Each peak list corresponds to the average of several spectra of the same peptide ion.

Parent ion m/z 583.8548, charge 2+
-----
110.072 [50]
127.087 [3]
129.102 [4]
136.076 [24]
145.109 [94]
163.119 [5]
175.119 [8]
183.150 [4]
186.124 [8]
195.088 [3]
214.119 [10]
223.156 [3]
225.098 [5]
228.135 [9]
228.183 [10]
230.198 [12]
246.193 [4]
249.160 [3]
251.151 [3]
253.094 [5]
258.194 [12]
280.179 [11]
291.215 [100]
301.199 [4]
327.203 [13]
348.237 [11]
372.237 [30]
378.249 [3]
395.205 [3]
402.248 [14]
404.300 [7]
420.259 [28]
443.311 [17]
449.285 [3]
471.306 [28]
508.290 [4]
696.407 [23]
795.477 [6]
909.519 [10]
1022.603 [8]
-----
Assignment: (+144.10)-INVLYEK(+144.10)
How sure: confident, 99%
Modified residues: an iTRAQ 4-plex tag on the N-terminus and an iTRAQ 4-plex tag on K7
Elemental formula: C49[13C]6H91N11[15N]2O14
Theoretical neutral mass: 1165.6950 Da
Backbone bonds with an ion: 5 of 6
Order not fixed by the main ion series: L4-Y5
Identified fragments: 291.215 -> y1; 145.109 -> cleaved tag; 372.237 -> b2; 420.259 -> y2; 471.306 -> b3; 136.076 -> imm. Y; 696.407 -> y4; 443.311 -> a3; 402.248 -> y2-H2O; 327.203 -> internal NVL; 258.194 -> b1; 230.198 -> a1; 909.519 -> y6; 214.119 -> internal NV; 186.124 -> internal NV-CO; 795.477 -> y5

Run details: This one is from Plasmodium falciparum. Ion dissociation was performed by HCD.